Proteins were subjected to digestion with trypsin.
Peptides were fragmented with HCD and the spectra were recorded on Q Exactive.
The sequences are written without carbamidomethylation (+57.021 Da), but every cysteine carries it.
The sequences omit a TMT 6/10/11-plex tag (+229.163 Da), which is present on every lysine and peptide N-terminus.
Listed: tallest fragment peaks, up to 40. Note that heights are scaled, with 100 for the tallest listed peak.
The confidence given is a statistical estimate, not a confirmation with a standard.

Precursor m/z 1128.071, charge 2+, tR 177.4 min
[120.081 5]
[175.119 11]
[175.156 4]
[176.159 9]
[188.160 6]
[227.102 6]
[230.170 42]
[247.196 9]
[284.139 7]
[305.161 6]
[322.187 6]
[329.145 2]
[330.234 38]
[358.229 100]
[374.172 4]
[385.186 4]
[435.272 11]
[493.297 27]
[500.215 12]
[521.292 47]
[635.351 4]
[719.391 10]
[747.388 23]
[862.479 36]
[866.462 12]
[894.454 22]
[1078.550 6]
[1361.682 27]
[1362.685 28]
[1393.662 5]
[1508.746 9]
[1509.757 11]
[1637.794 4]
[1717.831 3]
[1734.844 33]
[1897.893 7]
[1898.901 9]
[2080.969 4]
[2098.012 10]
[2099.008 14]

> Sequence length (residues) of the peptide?
16 residues.

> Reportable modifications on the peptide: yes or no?
No.

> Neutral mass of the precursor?
Computed: 2254.127 Da. Method: (m/z − 1.00728) × 2.

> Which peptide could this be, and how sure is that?
#1 QYPEFPWTDVQAEIFR [99%]

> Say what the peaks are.
| m/z | ion |
|---|---|
| 358.229 | b1 |
| 521.292 | b2 |
| 230.170 | tag ion |
| 330.234 | a1 |
| 862.479 | y7 |
| 1734.844 | y14 |
| 1362.685 | y11 M+1 |
| 1361.682 | y11 |
| 493.297 | a2 |
| 747.388 | b4 |
| 894.454 | b5 |
| 500.215 | int. PWTD |
| 866.462 | a5 |
| 175.119 | y1 |
| 435.272 | y3 |
| 1509.757 | y12 M+1 |
| 719.391 | a4 |
| 1508.746 | y12 |
| 284.139 | int. PW |
| 227.102 | int. PE |
| 305.161 | y2-NH3 |
| 1078.550 | y9 |
| 322.187 | y2 |
| 120.081 | immonium F |
| 1393.662 | b9 |
| 385.186 | int. PWT |
| 374.172 | int. PEF |
| 635.351 | y5 |
| 1637.794 | y13 |
| 1717.831 | y14-NH3 |
| 329.145 | int. QAE |

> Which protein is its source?
Tubulin--tyrosine ligase-like protein 12 (TTLL12, Q14166), residues 538 to 553.

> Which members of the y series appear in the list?
y1, y2, y3, y5, y7, y9, y11, y12, y13 and y14.

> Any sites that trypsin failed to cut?
No.

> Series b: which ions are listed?
b1, b2, b4, b5 and b9.